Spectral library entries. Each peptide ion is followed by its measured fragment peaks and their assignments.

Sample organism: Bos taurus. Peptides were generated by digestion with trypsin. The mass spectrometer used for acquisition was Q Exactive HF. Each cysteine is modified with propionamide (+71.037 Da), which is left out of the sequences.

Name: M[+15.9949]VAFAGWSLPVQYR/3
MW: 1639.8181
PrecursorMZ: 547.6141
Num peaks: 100
120.081 32 imm. F
129.102 14
130.065 33
136.076 7 imm. Y
143.118 2
147.113 5
155.118 3
156.102 2
159.092 13 imm. W
169.134 10
173.129 25
175.119 17 y(1)
183.113 2 b(2)-CH4SO
187.088 3
191.118 2
197.129 6
199.181 4
201.123 39
212.103 2
215.140 3
219.116 7 a(2)
226.156 2
228.134 3
229.095 2
229.119 5
242.151 3
242.187 2
244.166 9
247.112 6 b(2)
253.165 2
287.211 2
290.153 2 a(3)
301.189 2
303.561 3
318.149 11 b(3)
325.188 5 internal PVQ
331.684 23 y(5) 2+
338.180 2 y(2)
345.217 3
375.164 2
383.278 2
387.198 3
388.225 2 y(6) 2+
402.281 3
431.203 2
438.242 2
449.215 3 y(3)-NH3
465.218 5 b(4)
466.242 13 y(3)
470.248 2
472.257 3 b(5)-CH4SO
473.275 3
491.761 14
496.288 2
517.312 3
529.277 3 b(6)-CH4SO
534.265 7
536.253 7 b(5)
556.290 2
565.309 10 y(4)
579.300 4
586.355 3
593.278 5 b(6)
597.323 3
602.275 2
616.994 23
645.334 5 y(5)-NH3
647.349 5
648.690 3
649.013 5
654.689 77
662.363 100 y(5)
664.366 3
672.302 3
677.342 2
695.714 3
711.868 2
712.359 3
715.371 2
719.314 6
719.846 2
720.350 4
775.449 5 y(6)
776.466 2
777.465 3
779.368 3
790.387 9
802.384 3 b(8)-CH4SO
838.406 2
848.377 4 b(8)-H2O
849.395 2
862.478 6 y(7)
864.493 5
865.470 2
866.379 2 b(8)
867.419 2
906.250 2
935.527 4
980.535 4
1082.599 3
Reliability: 99%

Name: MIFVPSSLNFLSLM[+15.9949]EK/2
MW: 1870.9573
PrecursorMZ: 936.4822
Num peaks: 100
129.103 16 y(1)-H2O
130.086 8 y(1)-NH3
136.076 21
138.055 4
143.081 5
143.118 6
147.113 10 y(1)
153.517 4
157.097 5 internal PS-CO
157.135 4
159.092 7
169.134 7 internal VP-CO
171.113 6
173.130 5 internal SL-CO
175.119 12
183.113 7 internal SL-H2O
183.150 15
185.092 5 internal PS
185.128 3
185.165 7
186.125 4
187.144 6
197.128 14 internal VP
199.108 6
199.180 5
200.140 5 internal LN-CO
201.124 16 internal SL
204.086 5
211.144 14
212.976 8
213.087 5
213.160 4
215.140 6
216.099 5
217.137 51 a(2)
219.150 20 internal FV-CO
225.123 4
227.102 9
228.135 7 internal LN
229.119 7
233.128 5
233.165 7 internal IF-CO
235.110 5
242.150 20
244.166 4
245.132 100 b(2)
245.162 4
247.146 7 internal FV
254.112 5
258.144 8 y(2)-H2O
261.160 10 internal IF
268.164 4
297.156 4
297.197 4
310.212 5
326.171 6
347.178 14
360.226 4 internal IFV
378.188 4
392.141 4
392.201 99 b(3)
423.189 7 y(3)
455.178 4
463.275 7 a(4)
491.271 5 b(4)
542.242 5
559.312 4 y(5)-CH4SO
623.306 13 y(5)
629.314 4
646.316 6 internal PSSLNF
659.359 8 y(12)-CH4SO 2+
682.357 4 y(12)-H2O 2+
691.356 22 y(12) 2+
696.388 4
723.005 4
736.390 14 y(6)
759.394 5
770.379 4
788.395 5
797.892 4
799.375 4
828.395 7
883.456 10 y(7)
899.440 4
908.408 4
941.490 4
960.508 4
976.477 4
997.499 9 y(8)
1025.517 7
1048.522 5
1090.600 7
1197.609 7 y(10)
1203.598 8
1239.578 5
1317.709 53 y(12)-CH4SO
1344.695 5
1363.671 7 y(12)-H2O
1381.703 87 y(12)
1595.764 4
Reliability: 99%